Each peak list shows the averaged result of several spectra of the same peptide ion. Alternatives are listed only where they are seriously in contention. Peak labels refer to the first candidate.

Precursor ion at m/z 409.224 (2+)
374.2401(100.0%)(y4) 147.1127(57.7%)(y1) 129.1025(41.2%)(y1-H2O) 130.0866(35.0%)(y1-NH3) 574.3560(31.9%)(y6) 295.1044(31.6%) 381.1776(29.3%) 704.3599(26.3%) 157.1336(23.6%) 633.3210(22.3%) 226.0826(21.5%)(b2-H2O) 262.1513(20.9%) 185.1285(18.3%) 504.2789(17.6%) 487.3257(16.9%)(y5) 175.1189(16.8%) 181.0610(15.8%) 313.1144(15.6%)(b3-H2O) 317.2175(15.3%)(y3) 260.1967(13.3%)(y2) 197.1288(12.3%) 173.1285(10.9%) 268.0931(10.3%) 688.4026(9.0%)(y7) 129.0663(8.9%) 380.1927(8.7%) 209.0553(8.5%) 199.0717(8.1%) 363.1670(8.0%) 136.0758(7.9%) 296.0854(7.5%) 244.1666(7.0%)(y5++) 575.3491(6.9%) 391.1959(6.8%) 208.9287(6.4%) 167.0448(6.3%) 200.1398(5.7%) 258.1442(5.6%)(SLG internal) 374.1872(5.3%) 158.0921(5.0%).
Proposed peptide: ENSLGGIK
Estimated confidence: 0.99
Mods: none | Elemental formula: C34H60N10O13 | Calculated mass: 816.4341 Da | Matched intensity: 51% | Order taken from the database: none

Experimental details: Source organism: Escherichia coli. Fragmented using HCD.